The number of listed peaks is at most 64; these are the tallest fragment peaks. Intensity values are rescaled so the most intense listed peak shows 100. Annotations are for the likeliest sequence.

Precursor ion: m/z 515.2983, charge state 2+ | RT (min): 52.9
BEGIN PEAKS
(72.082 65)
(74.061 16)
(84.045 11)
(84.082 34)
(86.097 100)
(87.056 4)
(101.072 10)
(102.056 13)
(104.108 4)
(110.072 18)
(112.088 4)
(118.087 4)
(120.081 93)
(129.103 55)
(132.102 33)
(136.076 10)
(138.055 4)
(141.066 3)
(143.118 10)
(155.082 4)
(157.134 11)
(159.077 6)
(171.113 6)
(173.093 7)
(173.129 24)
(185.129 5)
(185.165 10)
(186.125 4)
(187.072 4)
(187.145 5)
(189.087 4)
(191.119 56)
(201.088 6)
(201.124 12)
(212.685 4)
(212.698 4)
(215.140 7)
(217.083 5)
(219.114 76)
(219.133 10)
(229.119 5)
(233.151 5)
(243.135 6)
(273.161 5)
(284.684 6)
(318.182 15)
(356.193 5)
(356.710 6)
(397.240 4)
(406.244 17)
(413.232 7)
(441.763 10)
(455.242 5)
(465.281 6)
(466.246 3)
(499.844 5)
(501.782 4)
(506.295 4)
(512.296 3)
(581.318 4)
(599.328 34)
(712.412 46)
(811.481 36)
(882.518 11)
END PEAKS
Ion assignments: {"imm(V)": 72.082, "imm(L/I)": 86.097, "imm(H)": 110.072, "imm(R-NH3)": 112.088, "imm(F)": 120.081, "y1": 132.102, "int(AV-CO)": 143.118, "int(AV)": 171.113, "a2": 191.119, "y2-H2O": 201.124, "b2": 219.114, "y2": 219.133, "b3": 318.182, "y3": 356.193, "y6++": 356.710, "y7-H2O++": 397.240, "y7++": 406.244, "y8++": 441.763, "precursor-H2O++": 506.295, "y4": 512.296, "y5-H2O": 581.318, "y5": 599.328, "y6": 712.412, "y7": 811.481, "y8": 882.518}
Plausible peptides:
#1 FAVISRHSL (99%)
Mods: none | Elemental formula: C47H76N14O12 | Monoisotopic mass: 1028.5767 Da | Precursor mass error: +5.2 ppm | Cleavages seen: 8 of 8 | Protein match: Multidrug resistance-associated protein 1 (ABCC1, P33527) | Location: 1217-1225 | Taxon: Homo sapiens | Precursor neutral mass: 1028.582 Da | Order not shown by the fragments: none

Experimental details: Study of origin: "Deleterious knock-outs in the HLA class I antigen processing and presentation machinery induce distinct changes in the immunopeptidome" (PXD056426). Sample: Homo sapiens. Sample details: strain: HAP1; material: cultured cells; extract: HLA class I immunopeptides (W6/32 immunoprecipitation). These are peptides measured without any protease digest. Instrument = Q Exactive HF; fragmentation = HCD.